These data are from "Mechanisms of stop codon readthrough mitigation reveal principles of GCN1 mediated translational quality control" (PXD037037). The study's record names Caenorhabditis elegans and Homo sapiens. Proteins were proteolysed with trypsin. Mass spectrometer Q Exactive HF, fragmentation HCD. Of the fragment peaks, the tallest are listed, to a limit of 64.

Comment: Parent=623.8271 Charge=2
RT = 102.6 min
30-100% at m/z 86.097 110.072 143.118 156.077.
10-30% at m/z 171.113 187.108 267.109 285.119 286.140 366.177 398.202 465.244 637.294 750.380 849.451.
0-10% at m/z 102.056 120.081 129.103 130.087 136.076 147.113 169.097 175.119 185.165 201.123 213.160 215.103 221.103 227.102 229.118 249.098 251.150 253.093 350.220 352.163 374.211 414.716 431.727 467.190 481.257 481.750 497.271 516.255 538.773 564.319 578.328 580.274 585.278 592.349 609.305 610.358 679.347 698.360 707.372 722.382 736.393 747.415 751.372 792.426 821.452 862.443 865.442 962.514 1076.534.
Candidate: GLDVDHLVIEH
Match confidence: near certain, 99%
Other possibilities: -
Calculated monoisotopic mass: 1245.6354 Da; Mass error: +3.4 ppm; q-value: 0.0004; Protein's organism: Caenorhabditis elegans; Observed mass: 1245.640 Da; Termini: one end was not made by the enzyme; Order taken from the database: G1-L2
Annotation:
mz,ion
156.077,y1
110.072,imm. H
143.118,a2
86.097,imm. L/I
286.140,b3
171.113,b2
267.109,y2-18
750.380,b7
285.119,y2
366.177,internal DHL
849.451,b8
465.244,internal VDHL
637.294,b6
398.202,y3
187.108,internal DV-28
213.160,internal LV
185.165,internal LV-28
102.056,imm. E
497.271,y4
374.211,y6(2+)
253.093,internal DH
251.150,internal HL
722.382,a7
350.220,internal HLV
610.358,y5
862.443,y7
538.773,y9(2+)
1076.534,y9
215.103,internal DV
747.415,y6
592.349,y5-18
431.727,y7(2+)
467.190,internal DVDH
229.118,internal LD
352.163,internal VDH
821.452,a8
201.123,internal LD-28
481.257,y8(2+)